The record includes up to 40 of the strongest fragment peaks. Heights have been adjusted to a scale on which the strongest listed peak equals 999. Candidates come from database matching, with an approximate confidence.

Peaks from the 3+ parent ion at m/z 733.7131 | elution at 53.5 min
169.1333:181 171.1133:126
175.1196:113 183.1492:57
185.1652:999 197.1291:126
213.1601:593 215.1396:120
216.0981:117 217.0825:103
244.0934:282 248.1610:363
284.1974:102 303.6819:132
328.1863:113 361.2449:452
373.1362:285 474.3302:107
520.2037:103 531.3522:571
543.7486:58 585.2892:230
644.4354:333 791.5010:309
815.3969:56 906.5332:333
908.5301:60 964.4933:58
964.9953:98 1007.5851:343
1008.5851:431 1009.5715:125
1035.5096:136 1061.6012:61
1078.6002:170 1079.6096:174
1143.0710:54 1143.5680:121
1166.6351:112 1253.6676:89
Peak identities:
248.1610,y2
361.2449,y3
474.3302,y4
531.3522,y5
644.4354,y6
791.5010,y7
906.5332,y8
1007.5851,y9
213.1601,b2
328.1863,b3
585.2892,b5
1061.6012,y10-NH3
815.3969,b7-H2O
185.1652,a2
171.1133,int(LG)
197.1291,int(LT-H2O)
215.1396,int(LT)
216.0981,int(TN)
217.0825,int(TD)
244.0934,int(DQ)
284.1974,int(LGI)
373.1362,int(DQE)
520.2037,int(DQEF)
1008.5851,y9 iso1
Top hit: IVDQEFTNSSATDFLGILTK, probability 99%
Monoisotopic mass: 2198.1107 Da | Precursor error: +3.1 ppm | Intensity explained: 79% | Bond coverage: 11 of 19 | Precursor neutral mass: 2198.117 Da

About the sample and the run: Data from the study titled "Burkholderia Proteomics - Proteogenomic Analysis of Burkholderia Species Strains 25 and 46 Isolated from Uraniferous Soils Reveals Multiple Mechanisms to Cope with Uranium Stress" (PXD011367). Origin (species): Burkholderia sp. H5.7(2011). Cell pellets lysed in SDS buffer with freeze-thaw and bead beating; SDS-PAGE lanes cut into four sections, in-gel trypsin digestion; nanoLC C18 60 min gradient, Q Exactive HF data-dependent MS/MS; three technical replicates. The sample: strain: SRS-46; genome: SAMN08567954; material: cells; treatment: untreated (no uranium); dose: 0 µM uranium; time: 1 day; medium: 4 M medium with 0.04% yeast extract. Cleavage enzyme: trypsin.